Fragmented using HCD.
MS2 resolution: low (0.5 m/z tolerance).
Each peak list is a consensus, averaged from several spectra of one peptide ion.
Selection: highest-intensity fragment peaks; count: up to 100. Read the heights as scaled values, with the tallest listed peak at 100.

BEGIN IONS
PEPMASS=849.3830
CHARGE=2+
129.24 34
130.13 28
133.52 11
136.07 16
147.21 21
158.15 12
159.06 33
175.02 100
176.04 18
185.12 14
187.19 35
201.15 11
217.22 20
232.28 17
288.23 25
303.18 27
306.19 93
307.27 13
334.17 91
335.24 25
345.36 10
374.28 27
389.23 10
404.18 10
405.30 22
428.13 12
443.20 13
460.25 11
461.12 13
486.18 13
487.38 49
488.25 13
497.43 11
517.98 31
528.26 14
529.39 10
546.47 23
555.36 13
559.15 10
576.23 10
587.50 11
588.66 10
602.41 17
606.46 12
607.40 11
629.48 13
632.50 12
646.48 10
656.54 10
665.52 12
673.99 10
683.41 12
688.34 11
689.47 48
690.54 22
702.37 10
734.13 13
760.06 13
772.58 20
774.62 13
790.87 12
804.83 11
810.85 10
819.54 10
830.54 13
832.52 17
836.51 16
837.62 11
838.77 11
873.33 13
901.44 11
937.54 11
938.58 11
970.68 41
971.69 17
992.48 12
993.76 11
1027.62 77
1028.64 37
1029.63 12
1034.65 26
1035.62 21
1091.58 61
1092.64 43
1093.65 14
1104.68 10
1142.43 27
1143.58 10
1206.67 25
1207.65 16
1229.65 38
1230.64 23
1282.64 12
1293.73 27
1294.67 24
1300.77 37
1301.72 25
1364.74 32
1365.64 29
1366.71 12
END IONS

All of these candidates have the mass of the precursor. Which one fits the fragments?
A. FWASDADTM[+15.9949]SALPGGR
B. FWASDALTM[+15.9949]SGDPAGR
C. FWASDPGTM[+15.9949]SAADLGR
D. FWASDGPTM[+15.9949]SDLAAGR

Best fit: D
How many b and y ions does each candidate match? 11 for A, 11 for B, 17 for C and 19 for D.

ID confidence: high
Marked peaks: 158.15 y1-NH3; 159.06 imm. W; 175.02 y1; 232.28 y2; 303.18 y3; 306.19 a2; 334.17 b2; 374.28 y4; 405.30 b3; 487.38 y5; 488.25 y5 iso1; 517.98 y10²⁺; 546.47 y11²⁺; 602.41 y6; 646.48 b6-H2O; 689.47 y7; 690.54 y7 iso1; 836.51 y8; 937.54 y9; 1034.65 y10; 1035.62 y10 iso1; 1091.58 y11; 1092.64 y11 iso1; 1206.67 y12; 1207.65 y12 iso1; 1293.73 y13; 1294.67 y13 iso1; 1364.74 y14; 1365.64 y14 iso1